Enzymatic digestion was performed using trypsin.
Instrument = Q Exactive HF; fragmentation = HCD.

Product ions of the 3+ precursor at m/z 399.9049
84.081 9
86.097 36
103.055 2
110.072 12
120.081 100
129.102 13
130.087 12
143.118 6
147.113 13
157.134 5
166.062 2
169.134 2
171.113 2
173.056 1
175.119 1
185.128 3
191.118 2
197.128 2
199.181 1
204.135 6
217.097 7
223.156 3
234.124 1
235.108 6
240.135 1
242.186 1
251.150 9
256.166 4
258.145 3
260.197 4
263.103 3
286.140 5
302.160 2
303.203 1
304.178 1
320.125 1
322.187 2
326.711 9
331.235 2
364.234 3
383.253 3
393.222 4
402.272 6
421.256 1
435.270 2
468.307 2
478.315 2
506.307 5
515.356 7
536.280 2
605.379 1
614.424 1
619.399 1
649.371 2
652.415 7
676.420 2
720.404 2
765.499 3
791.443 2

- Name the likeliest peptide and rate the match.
  FDGIIHLAALK
Assignment confidence: very high
Other possibilities: none

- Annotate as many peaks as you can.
  120.081	immonium F
86.097	immonium L/I
147.113	y1
129.102	y1-H2O
130.087	y1-NH3
110.072	immonium H
84.081	immonium K-NH3
326.711	y6++
251.150	int IH
652.415	y6
515.356	y5
235.108	a2
143.118	int GI-CO
402.272	y4
157.134	int LA-CO
286.140	int DGI
260.197	y2
393.222	int HLAA
256.166	int LAA
765.499	y7
383.253	y7++
223.156	int IH-CO
263.103	b2
364.234	int IIH
185.128	int LA
171.113	int GI
322.187	int HLA
331.235	y3
468.307	y9++
435.270	int IHLA
173.056	int DG
320.125	b3
421.256	int GIIH
242.186	y2-H2O

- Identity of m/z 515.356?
  Ion: y5. m/z: 515.356. Corresponds to the last 5 residues (LAALK), charge 1+.

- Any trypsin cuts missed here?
  None.